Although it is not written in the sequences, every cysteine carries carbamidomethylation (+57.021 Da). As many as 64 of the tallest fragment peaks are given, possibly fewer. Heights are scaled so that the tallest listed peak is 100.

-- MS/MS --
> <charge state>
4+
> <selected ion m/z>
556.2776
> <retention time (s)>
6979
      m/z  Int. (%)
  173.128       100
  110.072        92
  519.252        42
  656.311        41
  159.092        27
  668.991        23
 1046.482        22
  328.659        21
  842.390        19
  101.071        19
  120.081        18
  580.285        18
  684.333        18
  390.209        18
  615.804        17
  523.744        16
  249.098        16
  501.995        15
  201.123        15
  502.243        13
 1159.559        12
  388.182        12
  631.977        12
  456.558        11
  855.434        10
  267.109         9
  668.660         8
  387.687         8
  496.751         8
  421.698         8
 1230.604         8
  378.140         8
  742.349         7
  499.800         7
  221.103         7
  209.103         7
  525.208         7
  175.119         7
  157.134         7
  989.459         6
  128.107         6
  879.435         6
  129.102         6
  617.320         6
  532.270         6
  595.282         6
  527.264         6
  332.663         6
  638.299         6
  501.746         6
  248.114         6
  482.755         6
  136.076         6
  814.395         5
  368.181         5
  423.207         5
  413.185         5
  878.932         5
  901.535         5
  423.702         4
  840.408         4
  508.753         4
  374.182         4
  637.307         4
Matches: {"TVQHEFLHALGFWHEQSR": "99%"}
Theoretical neutral mass: 2221.0817 Da
Precursor mass error: -0.2 ppm
Intensity explained: 77%
Backbone bonds with an ion: 15 of 17
Source protein: Meprin A subunit beta (Mep1b, Q61847)
Protein positions: 150-167
Species: Mus musculus
Measured neutral mass: 2221.081 Da
Peptide ends: one end was not made by the enzyme
Labelled peaks: 173.13 is a2, 110.07 is imm(H), 519.25 is y4, 656.31 is y5, 159.09 is imm(W), 1046.48 is y8, 328.66 is y5++, 842.39 is y6, 101.07 is imm(Q), 120.08 is imm(F), 580.29 is y9++, 684.33 is y11++, 390.21 is y3, 615.80 is y10++, 523.74 is y8++, 249.10 is internal HE-H2O, 201.12 is b2, 1159.56 is y9, 631.98 is y15+++, 456.56 is y11+++, 855.43 is b7, 267.11 is internal HE, 496.75 is b8++, 421.70 is y6++, 1230.60 is y10, 742.35 is b6, 209.10 is internal HA, 175.12 is y1, 989.46 is y7, 879.44 is y14++ 13C, 617.32 is b11++, 532.27 is b9++, 595.28 is b5, 527.26 is internal HEFL, 638.30 is y5-H2O, 413.19 is y6-NH3++, 878.93 is y14++

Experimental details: Species: Mus musculus. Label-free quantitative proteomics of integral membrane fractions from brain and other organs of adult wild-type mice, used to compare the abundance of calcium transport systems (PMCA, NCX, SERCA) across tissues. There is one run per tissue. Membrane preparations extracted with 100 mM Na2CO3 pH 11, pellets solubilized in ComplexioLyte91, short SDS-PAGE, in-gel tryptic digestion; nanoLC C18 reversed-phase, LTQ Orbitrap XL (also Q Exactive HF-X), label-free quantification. Digestion of the proteins employed trypsin.